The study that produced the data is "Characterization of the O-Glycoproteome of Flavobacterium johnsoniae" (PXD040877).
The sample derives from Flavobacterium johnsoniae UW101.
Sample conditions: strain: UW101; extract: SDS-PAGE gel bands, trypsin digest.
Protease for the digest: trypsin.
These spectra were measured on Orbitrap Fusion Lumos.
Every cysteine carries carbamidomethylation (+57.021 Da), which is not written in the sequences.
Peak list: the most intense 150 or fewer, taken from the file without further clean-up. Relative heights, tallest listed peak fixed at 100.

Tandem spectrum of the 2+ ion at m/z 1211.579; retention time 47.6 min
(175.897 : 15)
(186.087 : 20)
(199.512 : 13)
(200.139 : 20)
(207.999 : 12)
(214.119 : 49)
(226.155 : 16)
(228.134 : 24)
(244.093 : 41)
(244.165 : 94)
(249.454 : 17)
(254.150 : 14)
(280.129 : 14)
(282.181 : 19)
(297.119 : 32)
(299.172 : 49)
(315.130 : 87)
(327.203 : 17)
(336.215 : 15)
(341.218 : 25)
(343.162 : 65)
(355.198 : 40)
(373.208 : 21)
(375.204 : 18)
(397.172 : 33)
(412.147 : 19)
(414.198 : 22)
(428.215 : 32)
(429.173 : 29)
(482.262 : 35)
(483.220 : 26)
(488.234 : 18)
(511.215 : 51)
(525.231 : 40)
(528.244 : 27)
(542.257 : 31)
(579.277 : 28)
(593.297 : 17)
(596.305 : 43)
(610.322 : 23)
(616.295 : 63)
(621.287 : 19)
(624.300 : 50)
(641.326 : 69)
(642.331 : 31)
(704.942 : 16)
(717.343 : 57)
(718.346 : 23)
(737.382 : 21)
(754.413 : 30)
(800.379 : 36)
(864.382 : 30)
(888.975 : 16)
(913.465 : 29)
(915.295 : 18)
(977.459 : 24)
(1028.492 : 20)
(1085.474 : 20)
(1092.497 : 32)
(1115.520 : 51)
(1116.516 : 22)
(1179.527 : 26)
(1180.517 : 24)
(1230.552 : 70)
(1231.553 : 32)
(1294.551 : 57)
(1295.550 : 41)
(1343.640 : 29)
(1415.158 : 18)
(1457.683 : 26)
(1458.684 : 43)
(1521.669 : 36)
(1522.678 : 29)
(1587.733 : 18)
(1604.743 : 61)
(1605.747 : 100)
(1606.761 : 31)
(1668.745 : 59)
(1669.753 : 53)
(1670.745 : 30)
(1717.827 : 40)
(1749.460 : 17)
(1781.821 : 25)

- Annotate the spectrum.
  244.165 -> y2 | 373.208 -> y3 | 488.234 -> y4 | 616.295 -> y6 | 717.343 -> y7 | 864.382 -> y8 | 977.459 -> y9 | 1092.497 -> y10 | 1179.527 -> y11 | 1294.551 -> y12 | 1521.669 -> y14 | 1668.745 -> y15 | 1781.821 -> y16 | 214.119 -> b2 | 343.162 -> b3 | 414.198 -> b4 | 528.244 -> b5 | 641.326 -> b6 | 754.413 -> b7 | 226.155 -> y2-H2O | 355.198 -> y3-H2O | 800.379 -> y8-CH4SO | 913.465 -> y9-CH4SO | 1028.492 -> y10-CH4SO | 1115.520 -> y11-CH4SO | 1230.552 -> y12-CH4SO | 1343.640 -> y13-CH4SO | 1457.683 -> y14-CH4SO | 1604.743 -> y15-CH4SO | 1717.827 -> y16-CH4SO | 397.172 -> b4-NH3 | 511.215 -> b5-NH3 | 624.300 -> b6-NH3 | 737.382 -> b7-NH3 | 186.087 -> int(AN) | 200.139 -> int(NL-CO) | 228.134 -> int(NL) | 244.093 -> int(NE) | 297.119 -> int(NEA-H2O) | 299.172 -> int(ANL) | 315.130 -> int(NEA) | 341.218 -> int(NLI) | 375.204 -> int(IFN) | 428.215 -> int(EANL) | 429.173 -> int(NEAN) | 642.331 -> b6 isotope | 718.346 -> y7 isotope | 1116.516 -> y11-CH4SO isotope | 1231.553 -> y12-CH4SO isotope | 1295.550 -> y12 isotope | 1458.684 -> y14-CH4SO isotope | 1522.678 -> y14 isotope | 1605.747 -> y15-CH4SO isotope | 1606.761 -> y15-CH4SO 2nd isotope | 1669.753 -> y15 isotope | 1670.745 -> y15 2nd isotope

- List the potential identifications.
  {"VNEANLIFNIDSDLM[Oxidation]TGADEPK": "99%"}

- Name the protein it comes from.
  Hypothetical lipoprotein (Fjoh_0823, A5FLQ8), residues 377 to 398.